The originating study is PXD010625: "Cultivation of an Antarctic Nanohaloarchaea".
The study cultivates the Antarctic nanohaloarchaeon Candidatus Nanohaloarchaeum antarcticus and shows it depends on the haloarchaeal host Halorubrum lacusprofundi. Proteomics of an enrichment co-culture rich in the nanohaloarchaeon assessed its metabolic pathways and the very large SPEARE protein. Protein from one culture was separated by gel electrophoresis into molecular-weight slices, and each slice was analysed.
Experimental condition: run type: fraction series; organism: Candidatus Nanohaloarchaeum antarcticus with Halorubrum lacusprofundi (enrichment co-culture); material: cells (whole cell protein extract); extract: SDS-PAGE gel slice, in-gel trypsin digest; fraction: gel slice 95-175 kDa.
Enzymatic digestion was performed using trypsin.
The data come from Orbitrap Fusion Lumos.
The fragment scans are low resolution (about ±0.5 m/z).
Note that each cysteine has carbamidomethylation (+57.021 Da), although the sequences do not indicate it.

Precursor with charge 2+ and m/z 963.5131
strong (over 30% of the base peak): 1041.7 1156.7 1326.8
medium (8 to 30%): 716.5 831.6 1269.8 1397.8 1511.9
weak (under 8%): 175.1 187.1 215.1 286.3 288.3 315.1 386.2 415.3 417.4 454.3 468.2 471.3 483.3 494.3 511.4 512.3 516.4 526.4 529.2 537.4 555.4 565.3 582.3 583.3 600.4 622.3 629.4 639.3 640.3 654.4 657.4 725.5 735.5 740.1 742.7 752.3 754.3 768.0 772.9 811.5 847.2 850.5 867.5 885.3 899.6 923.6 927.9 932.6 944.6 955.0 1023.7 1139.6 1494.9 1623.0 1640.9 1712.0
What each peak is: 175.1 [y1 +R], 288.3 [y2 +L], 417.4 [y3 +E], 516.4 [y4 +V], 716.5 [y6 +SL], 831.6 [y7 +D], 944.6 [y8 +I], 1041.7 [y9 +P], 1156.7 [y10 +D], 1269.8 [y11 +L], 1326.8 [y12 +G], 1397.8 [y13 +A], 1511.9 [y14 +N], 1640.9 [y15 +E], 1712.0 [y16 +A], 215.1 [b2 +TL], 286.3 [b3 +A], 415.3 [b4 +E], 600.4 [b6 +NA], 657.4 [b7 +G], 1023.7 [y9-H2O], 1139.6 [y10-NH3], 1494.9 [y14-NH3], 511.4 [b5-H2O], 512.3 [b5-NH3], 582.3 [b6-H2O], 583.3 [b6-NH3], 640.3 [b7-NH3], 752.3 [b8-H2O], 867.5 [b9-H2O], 187.1 [a2]
Proposed sequence: TLAENAGLDPIDSLVELR
Confidence in the match: 0.99
Other candidates: nothing close
Modifications: none
Formula: C83H140N22O30
Monoisotopic mass: 1925.0106 Da
Precursor mass error: +0.6 ppm
Explained intensity: 84%
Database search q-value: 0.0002
Precursor neutral mass: 1925.012 Da
Residues whose order the peaks leave open: T1-L2, S13-L14